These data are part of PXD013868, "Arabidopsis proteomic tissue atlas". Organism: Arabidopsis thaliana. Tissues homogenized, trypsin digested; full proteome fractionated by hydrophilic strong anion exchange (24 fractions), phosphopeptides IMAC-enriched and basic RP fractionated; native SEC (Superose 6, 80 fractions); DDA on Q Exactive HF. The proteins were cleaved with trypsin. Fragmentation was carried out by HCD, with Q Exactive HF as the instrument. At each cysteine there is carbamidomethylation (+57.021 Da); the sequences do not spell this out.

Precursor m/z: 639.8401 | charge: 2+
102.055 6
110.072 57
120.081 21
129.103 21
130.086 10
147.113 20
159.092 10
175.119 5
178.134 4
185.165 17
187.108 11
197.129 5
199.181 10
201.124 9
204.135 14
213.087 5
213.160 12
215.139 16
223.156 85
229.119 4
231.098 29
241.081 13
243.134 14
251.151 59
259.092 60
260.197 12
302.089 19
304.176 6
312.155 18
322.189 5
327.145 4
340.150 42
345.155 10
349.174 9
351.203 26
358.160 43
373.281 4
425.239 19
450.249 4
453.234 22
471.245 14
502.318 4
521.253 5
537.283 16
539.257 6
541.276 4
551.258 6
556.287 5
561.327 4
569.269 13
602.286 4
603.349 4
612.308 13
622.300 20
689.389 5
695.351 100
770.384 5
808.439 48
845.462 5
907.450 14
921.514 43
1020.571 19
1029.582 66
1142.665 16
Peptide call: EEVLIGTWFGK, 99%
Molecular formula: C61H91N13O17 | Theoretical neutral mass: 1277.6656 Da | Mass error: +0.0 ppm
Labelled peaks:
102.055 → a1
120.081 → imm(F)
129.103 → y1-H2O
130.086 → y1-NH3
147.113 → y1
159.092 → imm(W)
185.165 → internal VL-CO
187.108 → y2-NH3
201.124 → internal EV-CO
204.135 → y2
213.160 → internal VL
229.119 → internal EV
231.098 → a2
241.081 → b2-H2O
259.092 → b2
327.145 → internal GTW-H2O
340.150 → b3-H2O
345.155 → internal GTW
351.203 → y3
358.160 → b3
453.234 → b4-H2O
471.245 → b4
537.283 → y4
695.351 → y6
808.439 → y7
921.514 → y8
Probable second peptide in the scan: HIALDLDELLK/2 at m/z 640.37, with b2 251.151, y2 260.197, b3 322.189, y3 373.281, y7 845.462, b8 907.450, y9 1029.582, y10 1142.665